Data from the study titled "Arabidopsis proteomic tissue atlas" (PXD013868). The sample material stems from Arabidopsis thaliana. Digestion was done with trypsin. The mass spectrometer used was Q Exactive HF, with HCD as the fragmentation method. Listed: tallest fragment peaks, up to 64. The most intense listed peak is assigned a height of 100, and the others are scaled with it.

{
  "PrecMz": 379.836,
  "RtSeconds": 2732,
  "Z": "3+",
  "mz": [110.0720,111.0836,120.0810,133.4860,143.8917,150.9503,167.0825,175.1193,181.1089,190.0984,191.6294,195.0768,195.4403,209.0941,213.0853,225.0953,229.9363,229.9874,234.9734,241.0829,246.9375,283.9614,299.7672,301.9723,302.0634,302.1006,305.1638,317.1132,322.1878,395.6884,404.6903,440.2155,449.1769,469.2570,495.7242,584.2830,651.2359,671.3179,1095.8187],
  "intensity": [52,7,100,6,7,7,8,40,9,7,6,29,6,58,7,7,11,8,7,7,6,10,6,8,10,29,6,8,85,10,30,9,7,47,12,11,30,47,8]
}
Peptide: EEAHSDFFR
Probability: 99%
Intensity explained: 65%
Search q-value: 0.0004
Neutral mass: 1136.486 Da
Identified fragments: 110.0720 -> imm. H | 120.0810 -> imm. F | 175.1193 -> y1 | 225.0953 -> b4-H2O(2+) | 241.0829 -> b2-H2O | 305.1638 -> y2-NH3 | 322.1878 -> y2 | 395.6884 -> y6-H2O(2+) | 404.6903 -> y6(2+) | 440.2155 -> y7(2+) | 449.1769 -> b4-H2O | 469.2570 -> y3 | 495.7242 -> y8-H2O(2+) | 584.2830 -> y4 | 651.2359 -> b6-H2O | 671.3179 -> y5